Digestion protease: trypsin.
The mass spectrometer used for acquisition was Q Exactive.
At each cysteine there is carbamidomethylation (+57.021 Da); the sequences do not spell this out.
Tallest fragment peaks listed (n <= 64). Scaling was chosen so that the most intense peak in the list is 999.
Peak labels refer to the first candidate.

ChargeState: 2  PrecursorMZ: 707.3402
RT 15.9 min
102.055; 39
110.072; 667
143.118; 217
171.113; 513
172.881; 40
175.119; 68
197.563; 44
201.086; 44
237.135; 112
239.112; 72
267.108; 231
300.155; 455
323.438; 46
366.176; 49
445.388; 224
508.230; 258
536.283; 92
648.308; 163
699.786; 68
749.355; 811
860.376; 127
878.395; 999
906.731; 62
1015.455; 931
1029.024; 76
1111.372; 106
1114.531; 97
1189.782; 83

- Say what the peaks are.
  {"175.119": "y1", "648.308": "y7", "749.355": "y8", "878.395": "y9", "1015.455": "y10", "508.230": "y10 2+", "1114.531": "y11", "171.113": "b2", "300.155": "b3", "536.283": "b5", "366.176": "y8-H2O 2+", "860.376": "y9-H2O", "143.118": "a2", "201.086": "AE internal", "237.135": "VH internal", "239.112": "HE-CO internal", "267.108": "HE internal", "102.055": "immonium E", "110.072": "immonium H"}

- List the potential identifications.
  VAEVHETGGNTGSR (99%)